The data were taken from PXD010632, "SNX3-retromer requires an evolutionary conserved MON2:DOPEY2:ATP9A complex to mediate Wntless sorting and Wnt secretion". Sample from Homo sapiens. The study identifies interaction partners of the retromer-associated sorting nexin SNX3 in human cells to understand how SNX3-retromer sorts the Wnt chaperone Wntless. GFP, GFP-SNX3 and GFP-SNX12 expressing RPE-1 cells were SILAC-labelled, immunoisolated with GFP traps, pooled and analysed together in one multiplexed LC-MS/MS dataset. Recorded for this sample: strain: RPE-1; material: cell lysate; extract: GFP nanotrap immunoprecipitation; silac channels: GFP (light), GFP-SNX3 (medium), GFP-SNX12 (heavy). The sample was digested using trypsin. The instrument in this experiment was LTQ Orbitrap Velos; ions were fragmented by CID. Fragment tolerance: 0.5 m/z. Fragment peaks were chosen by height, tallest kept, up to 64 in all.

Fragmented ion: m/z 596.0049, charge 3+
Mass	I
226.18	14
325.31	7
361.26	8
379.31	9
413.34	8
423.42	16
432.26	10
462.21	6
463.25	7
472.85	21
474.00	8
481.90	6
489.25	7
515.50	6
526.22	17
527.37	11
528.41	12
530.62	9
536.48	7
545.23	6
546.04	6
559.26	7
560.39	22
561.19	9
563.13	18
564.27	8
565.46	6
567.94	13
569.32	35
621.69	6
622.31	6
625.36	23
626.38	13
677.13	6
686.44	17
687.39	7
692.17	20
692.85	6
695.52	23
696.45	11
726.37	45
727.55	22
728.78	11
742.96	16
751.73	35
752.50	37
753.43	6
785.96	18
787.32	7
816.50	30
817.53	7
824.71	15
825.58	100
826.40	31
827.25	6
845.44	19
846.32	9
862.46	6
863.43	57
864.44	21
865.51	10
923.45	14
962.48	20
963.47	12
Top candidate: K[+8.0142]FLSDPQVHTVLVER[+10.0083]
Reliability: 99%
Chemical formula: C68[13C]12H130N16[15N]6O23 | Precursor mass error: +1.4 ppm | Intensity explained: 53% | Cleavages seen: 9 of 14 | Observed mass: 1784.993 Da
Fragment annotation: y7++ at 432.26, b8++ at 462.21, y8-H2O++ at 472.85, y8++ at 481.90, y4 at 526.22, b9++ at 530.62, y9++ at 546.04, y5 at 625.36, y12-H2O++ at 686.44, y12++ at 695.52, y6 at 726.37, y6 M+1 at 727.55, y13-H2O++ at 742.96, y13++ at 751.73, y14-H2O++ at 816.50, y14++ at 825.58, y7-H2O at 845.44, y7-H2O M+1 at 846.32, y7 at 863.43, y7 M+1 at 864.44, b8 at 923.45, y8 at 962.48, y8 M+1 at 963.47